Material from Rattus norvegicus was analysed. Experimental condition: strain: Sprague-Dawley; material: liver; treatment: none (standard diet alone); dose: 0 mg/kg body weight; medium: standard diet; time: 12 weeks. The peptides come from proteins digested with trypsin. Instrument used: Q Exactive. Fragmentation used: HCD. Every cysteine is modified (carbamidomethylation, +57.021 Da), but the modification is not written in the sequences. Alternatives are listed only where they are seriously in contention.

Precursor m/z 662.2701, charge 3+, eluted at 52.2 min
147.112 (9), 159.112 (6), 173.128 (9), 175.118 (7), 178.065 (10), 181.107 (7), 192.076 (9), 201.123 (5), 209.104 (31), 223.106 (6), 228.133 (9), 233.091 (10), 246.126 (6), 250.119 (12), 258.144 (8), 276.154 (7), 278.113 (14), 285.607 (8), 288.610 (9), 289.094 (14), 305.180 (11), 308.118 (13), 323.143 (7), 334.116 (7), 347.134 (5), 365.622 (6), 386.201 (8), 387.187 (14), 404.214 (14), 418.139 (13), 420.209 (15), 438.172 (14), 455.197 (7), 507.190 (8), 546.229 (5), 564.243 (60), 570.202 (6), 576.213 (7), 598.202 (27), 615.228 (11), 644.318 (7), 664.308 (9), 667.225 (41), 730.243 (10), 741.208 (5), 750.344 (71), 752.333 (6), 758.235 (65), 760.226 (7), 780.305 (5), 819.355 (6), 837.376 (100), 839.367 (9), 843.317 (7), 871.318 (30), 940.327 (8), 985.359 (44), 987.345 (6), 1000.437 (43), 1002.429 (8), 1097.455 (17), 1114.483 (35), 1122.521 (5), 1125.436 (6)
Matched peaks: y1 147.112; y2 276.154; y3 404.214; y4 564.243; y6 750.344; y7 837.376; y8 1000.437; y9 1114.483; b2 209.104; b3 323.143; b4 438.172; b5 598.202; b6 758.235; b7 871.318; b8 985.359; y2-18 258.144; y3-18 386.201; y3-17 387.187; y4-18 546.229; y9-17 1097.455; b6-17 741.208; a2 181.107; a6 730.243; a7 843.317; int(IN) 228.133; int(NY-28) 250.119; int(NY) 278.113; int(CQ) 289.094; int(CQE) 418.139
Rank 1: AHNDCCINYSSVCQEK
P(correct): 99%
Mass error: +0.6 ppm; Share of listed intensity explained: 70%; Measured neutral mass: 1983.788 Da; Order not fixed by the main ion series: A1-H2, S11-V12